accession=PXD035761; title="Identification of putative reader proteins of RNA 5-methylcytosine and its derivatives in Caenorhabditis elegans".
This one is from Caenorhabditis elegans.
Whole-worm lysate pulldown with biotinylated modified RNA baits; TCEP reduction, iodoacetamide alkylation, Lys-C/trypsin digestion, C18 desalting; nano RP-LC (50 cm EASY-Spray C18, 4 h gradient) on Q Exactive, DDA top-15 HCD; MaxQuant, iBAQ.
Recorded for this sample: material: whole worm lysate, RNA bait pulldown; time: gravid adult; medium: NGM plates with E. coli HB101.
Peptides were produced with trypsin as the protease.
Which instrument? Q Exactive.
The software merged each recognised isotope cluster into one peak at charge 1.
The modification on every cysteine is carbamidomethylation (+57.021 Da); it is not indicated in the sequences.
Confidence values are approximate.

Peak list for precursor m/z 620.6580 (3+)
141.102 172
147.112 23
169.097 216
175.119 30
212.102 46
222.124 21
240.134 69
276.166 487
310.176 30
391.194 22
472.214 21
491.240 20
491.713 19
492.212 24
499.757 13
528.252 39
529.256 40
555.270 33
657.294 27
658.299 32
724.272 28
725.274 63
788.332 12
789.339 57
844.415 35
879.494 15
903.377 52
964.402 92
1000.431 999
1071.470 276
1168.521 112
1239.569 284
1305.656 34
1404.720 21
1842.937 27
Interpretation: RAEDSLATHQLTVQYK
Certainty: good
Chemical formula: C80H130N24O27
Explained peaks: 147.11 = y1, 310.18 = y2, 472.21 = b4, 491.24 = b9++, 555.27 = b10++, 844.42 = b8, 879.49 = y7, 1305.66 = b12-H2O, 1404.72 = b13-H2O